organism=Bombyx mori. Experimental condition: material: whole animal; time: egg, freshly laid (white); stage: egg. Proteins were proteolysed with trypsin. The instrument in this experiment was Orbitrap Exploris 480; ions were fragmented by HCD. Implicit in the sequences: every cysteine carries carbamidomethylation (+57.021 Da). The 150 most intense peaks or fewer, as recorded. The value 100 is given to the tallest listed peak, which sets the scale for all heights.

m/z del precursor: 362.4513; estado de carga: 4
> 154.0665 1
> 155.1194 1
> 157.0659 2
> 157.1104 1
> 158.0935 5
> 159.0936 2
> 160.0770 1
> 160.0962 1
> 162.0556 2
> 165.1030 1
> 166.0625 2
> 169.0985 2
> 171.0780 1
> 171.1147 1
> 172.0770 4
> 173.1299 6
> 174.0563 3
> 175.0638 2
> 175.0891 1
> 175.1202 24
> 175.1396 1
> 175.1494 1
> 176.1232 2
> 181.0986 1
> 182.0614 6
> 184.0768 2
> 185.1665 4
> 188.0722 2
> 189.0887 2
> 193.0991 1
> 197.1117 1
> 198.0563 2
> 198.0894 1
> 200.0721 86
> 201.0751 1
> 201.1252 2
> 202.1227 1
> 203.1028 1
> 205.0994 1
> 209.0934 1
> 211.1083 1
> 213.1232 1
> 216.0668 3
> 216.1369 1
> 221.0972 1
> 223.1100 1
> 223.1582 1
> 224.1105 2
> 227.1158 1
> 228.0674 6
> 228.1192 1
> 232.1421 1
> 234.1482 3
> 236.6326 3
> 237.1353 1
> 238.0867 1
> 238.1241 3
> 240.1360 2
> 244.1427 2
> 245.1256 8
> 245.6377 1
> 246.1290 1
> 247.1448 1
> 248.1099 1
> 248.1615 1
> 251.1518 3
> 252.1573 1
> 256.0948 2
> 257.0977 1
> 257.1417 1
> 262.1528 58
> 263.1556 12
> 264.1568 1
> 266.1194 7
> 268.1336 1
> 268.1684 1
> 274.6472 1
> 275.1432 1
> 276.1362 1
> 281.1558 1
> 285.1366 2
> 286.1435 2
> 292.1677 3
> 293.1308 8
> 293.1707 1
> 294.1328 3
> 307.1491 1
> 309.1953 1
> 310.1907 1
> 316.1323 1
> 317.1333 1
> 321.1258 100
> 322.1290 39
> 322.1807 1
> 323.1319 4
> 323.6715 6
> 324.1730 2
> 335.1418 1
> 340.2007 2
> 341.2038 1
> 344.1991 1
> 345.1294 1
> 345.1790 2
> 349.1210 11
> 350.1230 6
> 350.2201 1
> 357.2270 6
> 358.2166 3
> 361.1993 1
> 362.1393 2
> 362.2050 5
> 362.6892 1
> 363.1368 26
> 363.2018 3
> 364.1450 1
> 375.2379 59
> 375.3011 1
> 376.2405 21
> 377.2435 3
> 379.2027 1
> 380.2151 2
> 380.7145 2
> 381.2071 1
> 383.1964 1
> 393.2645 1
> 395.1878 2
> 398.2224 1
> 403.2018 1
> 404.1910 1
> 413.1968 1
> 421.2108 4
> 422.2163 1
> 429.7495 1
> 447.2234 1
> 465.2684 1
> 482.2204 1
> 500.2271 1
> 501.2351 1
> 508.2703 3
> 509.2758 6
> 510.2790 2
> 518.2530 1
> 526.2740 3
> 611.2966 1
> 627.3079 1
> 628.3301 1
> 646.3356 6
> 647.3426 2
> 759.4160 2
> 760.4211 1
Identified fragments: 646.3356 [y5+], 509.2758 [y4+], 323.6715 [y5++], 421.2108 [b3+], 234.1482 [y2+], 292.1677 [b2+], 647.3426 [y5+ 13C], 345.1790 [y3-NH3+], 380.2151 [y6++], 510.2790 [y4+ 13C], 324.1730 [y5++ 13C], 759.4160 [y6+], 380.7145 [y6++ 13C], 275.1432 [b2-NH3+], 216.1369 [y2-H2O+], 422.2163 [b3+ 13C], 465.2684 [y8++], 403.2018 [b3-H2O+], 344.1991 [y3-H2O+], 429.7495 [y7++], 628.3301 [y5-H2O+], 760.4211 [y6+ 13C], 293.1707 [b2+ 13C], 211.1083 [b3++]
Best match: YKEPAVIHFQSK
Confidence: 90%
Monoisotopic mass: 1445.7667 Da
Matched intensity: 7%